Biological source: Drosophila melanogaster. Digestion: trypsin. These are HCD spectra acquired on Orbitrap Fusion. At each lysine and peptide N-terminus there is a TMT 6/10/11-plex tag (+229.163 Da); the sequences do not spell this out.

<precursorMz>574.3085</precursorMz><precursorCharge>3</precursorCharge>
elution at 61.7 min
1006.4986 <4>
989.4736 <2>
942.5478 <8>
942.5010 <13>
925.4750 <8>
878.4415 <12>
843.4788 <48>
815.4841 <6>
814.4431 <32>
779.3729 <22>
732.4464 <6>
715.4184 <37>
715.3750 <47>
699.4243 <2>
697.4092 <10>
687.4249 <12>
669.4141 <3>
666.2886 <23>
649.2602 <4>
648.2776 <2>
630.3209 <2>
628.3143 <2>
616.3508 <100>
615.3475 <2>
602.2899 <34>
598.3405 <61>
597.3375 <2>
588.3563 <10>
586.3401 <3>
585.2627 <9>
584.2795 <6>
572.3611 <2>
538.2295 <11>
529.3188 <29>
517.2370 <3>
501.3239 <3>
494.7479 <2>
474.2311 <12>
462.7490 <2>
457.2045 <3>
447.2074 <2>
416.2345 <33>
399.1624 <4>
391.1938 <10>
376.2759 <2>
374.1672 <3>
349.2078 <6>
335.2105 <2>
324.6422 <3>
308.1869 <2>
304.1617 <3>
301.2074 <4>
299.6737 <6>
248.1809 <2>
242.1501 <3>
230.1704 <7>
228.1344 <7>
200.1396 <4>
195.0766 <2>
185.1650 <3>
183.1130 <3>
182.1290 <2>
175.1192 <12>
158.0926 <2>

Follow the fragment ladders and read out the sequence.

The neutral mass calculated from the precursor m/z 574.3085 and charge 3+ is 1719.904 Da.

y ladder, read from the C-terminal end, beginning with water plus a proton (19.018):
y1 175.1192: +156.1014 = R
y2 304.1617: +129.0425 = E
y3 391.1938: +87.0321 = S
y4 538.2295: +147.0357 = M(+15.99)
y5 666.2886: +128.0591 = Q
y6 779.3729: +113.0843 = L/I
y7 878.4415: +99.0686 = V
y8 1006.4986: +128.0571 = Q
Last y ion to MH+: 714.41 = a gap that this step does not resolve

Beginning at a proton (1.007), read the b ions from the N-terminus:
b1 301.2074: +300.2001 = A with the terminal +229.16
b2 416.2345: +115.0271 = D
b3 529.3188: +113.0843 = L/I
b4 616.3508: +87.0320 = S
b5 715.4184: +99.0676 = V
b6 843.4788: +128.0604 = Q
b7 942.5478: +99.0690 = V

Matched peptide: ADLSVQVIQM[+15.9949]SER. Calculated mass: 1719.903 Da. The masses do not tell L from I, so that choice is not read from the ladders.

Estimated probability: 99%
Identified fragments: 158.0926 -> y1-NH3; 175.1192 -> y1; 200.1396 -> int(VQ-CO); 228.1344 -> int(VQ); 230.1704 -> whole tag; 242.1501 -> int(IQ); 301.2074 -> b1; 304.1617 -> y2; 324.6422 -> y5-H2O^2; 374.1672 -> y3-NH3; 391.1938 -> y3; 416.2345 -> b2; 474.2311 -> y4-CH4SO; 494.7479 -> y8-H2O^2; 501.3239 -> a3; 529.3188 -> b3; 538.2295 -> y4; 588.3563 -> a4; 598.3405 -> b4-H2O; 602.2899 -> y5-CH4SO; 616.3508 -> b4; 648.2776 -> y5-H2O; 649.2602 -> y5-NH3; 666.2886 -> y5; 687.4249 -> a5; 697.4092 -> b5-H2O; 715.3750 -> y6-CH4SO; 715.4184 -> b5; 779.3729 -> y6; 814.4431 -> y7-CH4SO; 815.4841 -> a6; 843.4788 -> b6; 878.4415 -> y7; 942.5010 -> y8-CH4SO; 942.5478 -> b7; 989.4736 -> y8-NH3; 1006.4986 -> y8